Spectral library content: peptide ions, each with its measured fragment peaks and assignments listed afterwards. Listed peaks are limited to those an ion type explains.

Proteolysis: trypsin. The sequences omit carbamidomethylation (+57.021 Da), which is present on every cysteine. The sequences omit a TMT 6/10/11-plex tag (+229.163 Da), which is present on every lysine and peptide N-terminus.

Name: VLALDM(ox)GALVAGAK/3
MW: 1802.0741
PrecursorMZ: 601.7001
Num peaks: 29
143.118 9 int. VA-CO
171.113 7 int. VA
185.164 10 int. LV-CO
205.064 15 int. M(ox)G
213.159 6 int. LV
228.133 6 int. VAG
229.118 8 int. LD
230.169 86 intact tag
263.068 26 int. DM(ox)
301.243 6 a1
320.090 12 int. DM(ox)G
329.237 13 b1
376.152 11 int. LDM(ox)
376.275 83 y1
442.322 21 b2
447.310 26 y2
504.332 97 y3
513.359 70 b3
575.369 100 y4
626.441 53 b4
674.439 31 y5
741.468 89 b5
787.523 11 y6
881.527 6 b7-CH4SO
888.504 6 b6
945.524 19 b7
952.558 11 b8-CH4SO
988.567 7 a8
1016.556 28 b8
Reliability: confident, 99%

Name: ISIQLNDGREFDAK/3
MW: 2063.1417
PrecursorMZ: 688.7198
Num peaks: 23
112.087 4 immonium R-NH3
120.080 6 immonium F
230.170 100 intact tag
315.258 23 a1
343.254 33 b1
376.275 29 y1
430.285 14 b2
447.311 43 y2
515.373 4 a3
525.356 4 b3-H2O
526.289 33 y7++
543.368 13 b3
562.339 9 y3
643.432 4 a4
671.427 18 b4
709.403 7 y4
784.506 6 b5
838.443 5 y5
839.445 5 y5 isotope
861.447 4 y13++
898.549 5 b6
1013.573 8 b7
1034.559 11 y7-NH3
Reliability: confident, 99%